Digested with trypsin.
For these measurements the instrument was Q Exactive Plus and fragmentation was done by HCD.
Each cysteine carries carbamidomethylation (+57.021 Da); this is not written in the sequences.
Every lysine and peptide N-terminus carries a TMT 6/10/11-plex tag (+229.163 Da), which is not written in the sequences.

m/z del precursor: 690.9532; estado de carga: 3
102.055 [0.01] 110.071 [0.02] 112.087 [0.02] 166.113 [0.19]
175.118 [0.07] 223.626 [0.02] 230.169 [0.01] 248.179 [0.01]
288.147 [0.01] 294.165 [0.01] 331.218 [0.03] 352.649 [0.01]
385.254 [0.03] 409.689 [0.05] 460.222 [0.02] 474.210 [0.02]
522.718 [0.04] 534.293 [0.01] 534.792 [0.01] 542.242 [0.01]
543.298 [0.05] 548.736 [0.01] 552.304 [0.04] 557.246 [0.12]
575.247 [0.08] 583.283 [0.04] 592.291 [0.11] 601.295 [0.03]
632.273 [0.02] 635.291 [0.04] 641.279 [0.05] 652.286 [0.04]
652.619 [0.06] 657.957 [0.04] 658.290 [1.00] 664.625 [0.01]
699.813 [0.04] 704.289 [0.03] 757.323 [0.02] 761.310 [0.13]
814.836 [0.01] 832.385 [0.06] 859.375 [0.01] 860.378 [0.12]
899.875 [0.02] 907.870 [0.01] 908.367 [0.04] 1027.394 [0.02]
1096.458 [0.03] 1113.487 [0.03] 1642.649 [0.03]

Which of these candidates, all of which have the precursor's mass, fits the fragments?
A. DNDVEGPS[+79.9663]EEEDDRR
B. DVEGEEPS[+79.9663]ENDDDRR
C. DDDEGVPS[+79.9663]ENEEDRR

Select C (DDDEGVPS[+79.9663]ENEEDRR). Matched ions (b and y): 4 for A, 4 for B and 12 for C.

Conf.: 0.99
Peak identities:
ion	m/z
immonium E	102.06
immonium R-NH3	112.09
y2^2+	166.11
y1	175.12
y3^2+	223.63
whole tag	230.17
y4^2+	288.15
y2	331.22
y6^2+	409.69
b2	460.22
y7^2+	474.21
b3	575.25
y11-H3PO4^2+	635.29
p-H3PO4^3+	658.29
y12-H3PO4^2+	699.81
b4	704.29
y13-H3PO4^2+	757.32
b5	761.31
y14-H3PO4^2+	814.84
a6	832.39
b6	860.38
b14-H3PO4^2+	899.88
y9-H3PO4	1113.49
b13-H3PO4	1642.65